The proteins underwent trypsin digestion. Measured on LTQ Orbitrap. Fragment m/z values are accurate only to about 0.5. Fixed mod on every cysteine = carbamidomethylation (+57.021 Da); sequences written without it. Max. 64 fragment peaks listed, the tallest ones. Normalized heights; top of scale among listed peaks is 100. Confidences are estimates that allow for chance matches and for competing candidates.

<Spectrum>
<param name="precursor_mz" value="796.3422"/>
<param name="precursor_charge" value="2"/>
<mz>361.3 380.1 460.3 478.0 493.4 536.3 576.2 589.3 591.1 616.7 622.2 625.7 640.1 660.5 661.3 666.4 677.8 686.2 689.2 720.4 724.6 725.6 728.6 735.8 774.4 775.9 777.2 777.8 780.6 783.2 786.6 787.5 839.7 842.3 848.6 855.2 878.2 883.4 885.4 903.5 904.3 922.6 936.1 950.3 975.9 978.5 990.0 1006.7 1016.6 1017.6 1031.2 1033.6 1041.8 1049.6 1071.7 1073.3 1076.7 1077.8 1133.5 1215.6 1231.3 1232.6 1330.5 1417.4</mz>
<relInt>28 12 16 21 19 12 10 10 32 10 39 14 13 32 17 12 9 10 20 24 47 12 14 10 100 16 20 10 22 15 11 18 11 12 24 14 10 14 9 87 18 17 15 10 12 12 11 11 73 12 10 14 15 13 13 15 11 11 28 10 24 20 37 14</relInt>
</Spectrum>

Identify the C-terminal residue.
Arginine (R)

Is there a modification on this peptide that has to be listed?
Yes, modified as follows: phosphorylation on S3 and phosphorylation on S4.

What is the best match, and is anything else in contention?
GAS[+79.9663]S[+79.9663]LLEGGAEVVSR
Est. probability: 0.99

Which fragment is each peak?
361.3: y3, 460.3: y4, 576.2: b5, 589.3: y5, 591.1: b6-H3PO4, 660.5: y6, 661.3: y6 M+1, 689.2: b6, 774.4: y8, 787.5: precursor-H2O²⁺, 885.4: y9-H2O, 903.5: y9, 904.3: y9 M+1, 1016.6: y10, 1017.6: y10 M+1, 1133.5: b12-H3PO4, 1231.3: b12, 1330.5: b13, 1417.4: b14